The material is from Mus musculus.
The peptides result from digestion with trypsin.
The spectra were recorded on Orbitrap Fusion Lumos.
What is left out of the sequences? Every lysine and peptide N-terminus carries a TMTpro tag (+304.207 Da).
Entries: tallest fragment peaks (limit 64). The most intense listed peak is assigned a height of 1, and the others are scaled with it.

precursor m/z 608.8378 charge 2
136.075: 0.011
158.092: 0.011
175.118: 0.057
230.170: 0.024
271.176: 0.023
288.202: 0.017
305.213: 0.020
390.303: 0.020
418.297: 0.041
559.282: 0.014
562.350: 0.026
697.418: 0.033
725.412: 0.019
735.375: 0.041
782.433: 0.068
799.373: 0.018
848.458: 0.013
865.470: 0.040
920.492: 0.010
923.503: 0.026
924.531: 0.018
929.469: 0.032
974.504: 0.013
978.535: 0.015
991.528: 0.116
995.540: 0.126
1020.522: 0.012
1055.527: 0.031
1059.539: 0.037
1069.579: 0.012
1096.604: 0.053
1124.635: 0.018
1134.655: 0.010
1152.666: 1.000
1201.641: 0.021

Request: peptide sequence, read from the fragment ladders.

Precursor record: m/z 608.8378 | charge 2+ | neutral mass 1215.661 Da.

Reading from the C-terminal end, the y series starts at water plus a proton (19.018):
y1 175.118: +156.100 = R
y2 288.202: +113.084 = L/I
y? 799.373: +511.171 = a stretch of undetermined residues
The gap from the last y ion to the whole peptide (MH+) is 417.30, which corresponds to L/I with the terminal +304.21

b series read N-terminus first; origin at a proton (1.007):
b1 418.297: +417.290 = L/I with the terminal +304.21
b3 562.350: +144.053 = tentatively G + S, order unknown
b4 725.412: +163.062 = Y
b5 782.433: +57.021 = G
b6 929.469: +147.036 = M(+15.99)
What remains between the final b ion and the whole peptide (MH+, less water)? 269.19 = tentatively L/I + R, order unknown

From these steps alone: L<144.053>YGM(ox)LR. L stands for leucine or isoleucine, which have the same mass.

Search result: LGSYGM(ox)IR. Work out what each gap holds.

GS accounts for the 144.053 gap (calc. 144.053).
Total: 1215.661 Da calculated, 1215.661 Da from the precursor.

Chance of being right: 99%
Assigned peaks:
  136.075 imm Y
  158.092 y1-NH3
  175.118 y1
  271.176 y2-NH3
  288.202 y2
  305.213 cleaved tag
  390.303 a1
  418.297 b1
  562.350 b3
  697.418 a4
  725.412 b4
  735.375 y7-CH4SO
  782.433 b5
  799.373 y7
  865.470 b6-CH4SO
  929.469 b6